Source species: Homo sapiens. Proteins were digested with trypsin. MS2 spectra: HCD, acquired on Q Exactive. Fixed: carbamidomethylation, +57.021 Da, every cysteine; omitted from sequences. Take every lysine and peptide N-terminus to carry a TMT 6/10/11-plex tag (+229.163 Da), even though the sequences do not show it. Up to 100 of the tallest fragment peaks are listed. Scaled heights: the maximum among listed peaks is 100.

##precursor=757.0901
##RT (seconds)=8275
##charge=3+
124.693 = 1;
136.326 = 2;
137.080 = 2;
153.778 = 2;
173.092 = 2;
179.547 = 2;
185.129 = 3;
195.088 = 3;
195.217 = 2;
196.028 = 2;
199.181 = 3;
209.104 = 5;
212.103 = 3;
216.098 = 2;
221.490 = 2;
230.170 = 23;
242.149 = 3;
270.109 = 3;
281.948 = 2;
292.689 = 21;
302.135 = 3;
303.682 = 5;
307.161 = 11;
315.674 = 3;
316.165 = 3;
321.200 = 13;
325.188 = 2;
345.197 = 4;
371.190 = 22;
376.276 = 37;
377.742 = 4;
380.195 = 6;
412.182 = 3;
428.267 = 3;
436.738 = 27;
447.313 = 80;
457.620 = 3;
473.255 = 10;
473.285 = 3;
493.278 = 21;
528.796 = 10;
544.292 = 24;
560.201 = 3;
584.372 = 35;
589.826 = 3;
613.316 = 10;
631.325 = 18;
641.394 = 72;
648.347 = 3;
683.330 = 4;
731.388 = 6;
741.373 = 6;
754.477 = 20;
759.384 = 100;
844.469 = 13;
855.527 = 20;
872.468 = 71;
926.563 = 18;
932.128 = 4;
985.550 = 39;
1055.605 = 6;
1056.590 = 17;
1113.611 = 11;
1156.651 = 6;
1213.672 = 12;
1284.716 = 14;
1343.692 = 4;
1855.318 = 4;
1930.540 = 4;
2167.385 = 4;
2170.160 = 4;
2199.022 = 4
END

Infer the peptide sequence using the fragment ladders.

Charge 3+ and m/z 757.0901 put the neutral mass of the precursor at 2268.248 Da.

The y-ion series, read from the C-terminus, with a start of 19.018 (water plus a proton):
y1 376.276: +357.258 = K(+229.16)
y2 447.313: +71.037 = A
y3 584.372: +137.059 = H
y4 641.394: +57.022 = G
y5 754.477: +113.083 = L/I
y6 855.527: +101.050 = T
y7 926.563: +71.036 = A
y8 1055.605: +129.042 = E
y9 1156.651: +101.046 = T
y10 1213.672: +57.021 = G
y11 1284.716: +71.044 = A
From the last y ion to the intact peptide (MH+): 984.54 = residues not identified by this step

b ions in order from the N-terminus, measured from a proton (1.007):
b1 345.197: +344.190 = D with the terminal +229.16
b2 473.255: +128.058 = Q
b3 544.292: +71.037 = A
b4 631.325: +87.033 = S
b5 759.384: +128.059 = Q
b6 872.468: +113.084 = L/I
b7 985.550: +113.082 = L/I
b8 1056.590: +71.040 = A
b9 1113.611: +57.021 = G
b11 1343.692: +230.081 = a gap, perhaps E + T

Match: DQASQLLAGTEATLGHAK, calculated mass 2268.248 Da. The mass differences alone cannot distinguish L from I.

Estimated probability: 0.99
Peak assignments:
| m/z | ion |
|---|---|
| 173.092 | internal AT |
| 185.129 | internal LA |
| 195.088 | internal GH |
| 209.104 | internal HA |
| 216.098 | internal SQ |
| 230.170 | tag ion |
| 242.149 | internal QL |
| 292.689 | y3++ |
| 302.135 | internal TEA |
| 321.200 | y4++ |
| 345.197 | b1 |
| 376.276 | y1 |
| 377.742 | y5++ |
| 428.267 | y6++ |
| 447.313 | y2 |
| 473.255 | b2 |
| 544.292 | b3 |
| 584.372 | y3 |
| 613.316 | b4-H2O |
| 631.325 | b4 |
| 641.394 | y4 |
| 731.388 | a5 |
| 741.373 | b5-H2O |
| 754.477 | y5 |
| 759.384 | b5 |
| 844.469 | a6 |
| 855.527 | y6 |
| 872.468 | b6 |
| 926.563 | y7 |
| 985.550 | b7 |
| 1055.605 | y8 |
| 1056.590 | b8 |
| 1113.611 | b9 |
| 1156.651 | y9 |
| 1213.672 | y10 |
| 1284.716 | y11 |
| 1343.692 | b11 |